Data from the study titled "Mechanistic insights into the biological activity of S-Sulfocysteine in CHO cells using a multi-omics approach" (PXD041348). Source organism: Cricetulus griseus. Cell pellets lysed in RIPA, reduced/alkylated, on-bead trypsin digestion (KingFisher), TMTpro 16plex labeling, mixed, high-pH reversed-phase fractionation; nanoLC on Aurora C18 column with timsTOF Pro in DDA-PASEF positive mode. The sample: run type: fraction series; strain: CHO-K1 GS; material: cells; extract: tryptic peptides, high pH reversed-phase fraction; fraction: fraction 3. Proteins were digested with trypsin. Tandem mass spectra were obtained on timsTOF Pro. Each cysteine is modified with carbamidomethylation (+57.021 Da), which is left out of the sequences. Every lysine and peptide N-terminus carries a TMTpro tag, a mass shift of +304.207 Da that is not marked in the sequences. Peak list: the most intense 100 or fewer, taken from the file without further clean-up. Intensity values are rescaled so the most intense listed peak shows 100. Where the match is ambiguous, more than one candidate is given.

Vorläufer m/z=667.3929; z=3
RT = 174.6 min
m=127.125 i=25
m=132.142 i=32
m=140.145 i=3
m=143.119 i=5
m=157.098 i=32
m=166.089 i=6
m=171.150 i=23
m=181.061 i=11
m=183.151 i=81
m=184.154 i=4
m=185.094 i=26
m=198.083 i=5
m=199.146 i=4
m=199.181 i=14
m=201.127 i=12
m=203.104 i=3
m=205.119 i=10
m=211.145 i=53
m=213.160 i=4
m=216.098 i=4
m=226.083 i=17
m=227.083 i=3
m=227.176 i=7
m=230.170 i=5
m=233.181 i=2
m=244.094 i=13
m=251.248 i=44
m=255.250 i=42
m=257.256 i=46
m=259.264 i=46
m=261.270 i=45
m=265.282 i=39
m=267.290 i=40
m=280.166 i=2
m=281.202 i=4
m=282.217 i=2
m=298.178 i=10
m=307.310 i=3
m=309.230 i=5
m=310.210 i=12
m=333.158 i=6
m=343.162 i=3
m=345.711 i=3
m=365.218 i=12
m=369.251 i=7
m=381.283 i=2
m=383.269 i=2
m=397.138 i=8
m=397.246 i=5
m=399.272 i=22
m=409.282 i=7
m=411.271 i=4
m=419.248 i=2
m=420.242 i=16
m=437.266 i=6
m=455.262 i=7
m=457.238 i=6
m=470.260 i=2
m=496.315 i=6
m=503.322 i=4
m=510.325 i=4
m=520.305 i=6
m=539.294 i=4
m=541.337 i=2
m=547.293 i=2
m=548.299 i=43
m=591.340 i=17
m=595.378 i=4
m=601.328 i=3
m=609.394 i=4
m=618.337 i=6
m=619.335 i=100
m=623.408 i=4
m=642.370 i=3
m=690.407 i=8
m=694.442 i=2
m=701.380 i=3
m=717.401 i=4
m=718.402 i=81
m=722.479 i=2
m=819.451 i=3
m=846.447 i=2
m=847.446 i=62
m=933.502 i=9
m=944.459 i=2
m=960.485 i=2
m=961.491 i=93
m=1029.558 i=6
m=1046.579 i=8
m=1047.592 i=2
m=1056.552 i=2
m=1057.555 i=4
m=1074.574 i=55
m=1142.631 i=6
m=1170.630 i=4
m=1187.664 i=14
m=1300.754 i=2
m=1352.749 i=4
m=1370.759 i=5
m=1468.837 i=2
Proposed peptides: {"DQAVENILLSPLVVVS": "99%"}
Mass error: +2.1 ppm; Share of listed intensity explained: 44%; Backbone bonds with an ion: 10 of 15; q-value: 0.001; Protein: Serpin H1 (A0A8C2N2D8); Specificity: one end was not made by the enzyme; Stretches of unproven order: S10-V14, V15-S16
Fragment annotation:
m/z 619.335: b3
m/z 961.491: b6
m/z 718.402: b4
m/z 847.446: b5
m/z 1074.574: b7
m/z 548.299: b2
m/z 132.142: tag reporter
m/z 127.125: tag reporter
m/z 591.340: a3
m/z 420.242: b1
m/z 1187.664: b8
m/z 310.210: PLV internal
m/z 298.178: LSP internal
m/z 205.119: y2
m/z 933.502: a6
m/z 690.407: a4
m/z 1046.579: a7
m/z 409.282: PLVV internal
m/z 520.305: a2
m/z 397.246: SPLV internal
m/z 1370.759: b10-NH3
m/z 1057.555: b7-NH3
m/z 1170.630: b8-NH3
m/z 595.378: y6-H2O
m/z 701.380: b4-NH3
m/z 343.162: VEN internal
m/z 601.328: b3-H2O
m/z 819.451: a5
m/z 1056.552: b7-H2O
m/z 944.459: b6-NH3
m/z 470.260: ENIL internal
m/z 280.166: LSP-H2O internal
m/z 1300.754: b9